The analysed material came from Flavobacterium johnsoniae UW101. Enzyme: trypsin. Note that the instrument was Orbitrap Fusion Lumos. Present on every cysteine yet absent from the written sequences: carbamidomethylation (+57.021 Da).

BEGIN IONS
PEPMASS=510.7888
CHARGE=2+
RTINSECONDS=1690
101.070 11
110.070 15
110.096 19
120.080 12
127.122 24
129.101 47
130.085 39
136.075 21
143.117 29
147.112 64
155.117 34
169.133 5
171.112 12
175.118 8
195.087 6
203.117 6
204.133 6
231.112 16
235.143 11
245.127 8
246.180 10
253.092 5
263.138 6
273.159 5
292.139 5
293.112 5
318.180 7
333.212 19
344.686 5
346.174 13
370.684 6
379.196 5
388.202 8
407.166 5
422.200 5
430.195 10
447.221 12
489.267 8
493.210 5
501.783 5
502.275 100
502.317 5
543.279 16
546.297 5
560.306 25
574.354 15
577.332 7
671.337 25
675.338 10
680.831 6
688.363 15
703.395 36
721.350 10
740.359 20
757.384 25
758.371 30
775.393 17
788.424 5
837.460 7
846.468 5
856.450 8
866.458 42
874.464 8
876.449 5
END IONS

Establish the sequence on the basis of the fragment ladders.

The uncharged mass of the precursor at m/z 510.7888 (2+) is 1019.563 Da.

Stepping through the y ions from the C-terminus, beginning from water plus a proton (19.018):
y1 147.112: +128.094 = K
y2 246.180: +99.068 = V
y3 333.212: +87.032 = S
y5 574.354: +241.142 = maybe L/I + Q; order not shown
y6 703.395: +129.041 = E
y7 866.458: +163.063 = Y
What remains between the final y ion and the whole peptide (MH+)? 154.11 = K with the terminal +26.02

b ladder as read from the N-terminus, with a proton (1.007) as the base:
b1 155.117: +154.110 = K with the terminal +26.02
b2 318.180: +163.063 = Y
b3 447.221: +129.041 = E
b4 560.306: +113.085 = L/I
b5 688.363: +128.057 = Q
b6 775.393: +87.030 = S
b7 874.464: +99.071 = V
The gap from the last b ion to the whole peptide (MH+, less water) is 128.10, which corresponds to K

The peptide [+26.0157]-KYELQSVK is the match, with a theoretical mass of 1019.565 Da. The mass differences alone cannot distinguish L from I.

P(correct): 0.90
Marked peaks:
101.070 imm. Q
127.122 a1
129.101 y1-18
130.085 y1-17
136.075 imm. Y
147.112 y1
155.117 b1
246.180 y2
293.112 YE internal
318.180 b2
333.212 y3
344.686 b5^2
379.196 b6-18^2
388.202 b6^2
430.195 b3-17
447.221 b3
501.783 prec-18^2
502.275 prec-17^2
543.279 b4-17
560.306 b4
574.354 y5
671.337 b5-17
688.363 b5
703.395 y6
757.384 b6-18
758.371 b6-17
775.393 b6
846.468 a7
856.450 b7-18
866.458 y7
874.464 b7